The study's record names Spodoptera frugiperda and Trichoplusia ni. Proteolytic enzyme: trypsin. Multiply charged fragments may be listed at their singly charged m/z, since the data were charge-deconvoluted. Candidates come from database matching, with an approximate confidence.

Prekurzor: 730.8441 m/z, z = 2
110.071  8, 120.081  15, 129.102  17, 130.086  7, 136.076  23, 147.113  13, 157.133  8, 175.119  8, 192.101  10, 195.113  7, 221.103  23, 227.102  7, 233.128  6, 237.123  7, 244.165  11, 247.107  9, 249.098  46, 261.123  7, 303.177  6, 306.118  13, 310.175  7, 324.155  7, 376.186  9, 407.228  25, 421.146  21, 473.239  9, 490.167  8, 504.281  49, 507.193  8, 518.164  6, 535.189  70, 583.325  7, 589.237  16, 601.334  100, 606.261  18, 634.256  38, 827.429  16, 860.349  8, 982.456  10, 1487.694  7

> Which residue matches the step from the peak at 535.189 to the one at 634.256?
For a gap of 99.067, the match is valine (V), with residue mass 99.068.

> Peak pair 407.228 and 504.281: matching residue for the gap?
A residue mass of 97.053, that of proline (P), matches the observed gap of 97.053.

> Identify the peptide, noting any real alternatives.
[Gln->pyro-Glu]-QHGDNVPEPPPYK, 99%

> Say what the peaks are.
110.07 -> imm. H, 129.10 -> y1-H2O, 130.09 -> y1-NH3, 136.08 -> imm. Y, 147.11 -> y1, 195.11 -> internal PP, 221.10 -> a2, 227.10 -> internal PE, 233.13 -> internal PY-CO, 249.10 -> b2, 261.12 -> internal PY, 306.12 -> b3, 310.18 -> y2, 324.16 -> internal PEP, 407.23 -> y3, 421.15 -> b4, 504.28 -> y4, 507.19 -> a5, 518.16 -> b5-NH3, 535.19 -> b5, 601.33 -> y5, 606.26 -> a6, 634.26 -> b6, 827.43 -> y7, 860.35 -> b8

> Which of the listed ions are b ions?
b2, b3, b4, b5, b6 and b8.

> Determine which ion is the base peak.
m/z 601.334 = y5; the last 5 residues (PPPYK), charge 1+.

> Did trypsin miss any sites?
None present.

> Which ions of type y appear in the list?
y1, y2, y3, y4, y5 and y7.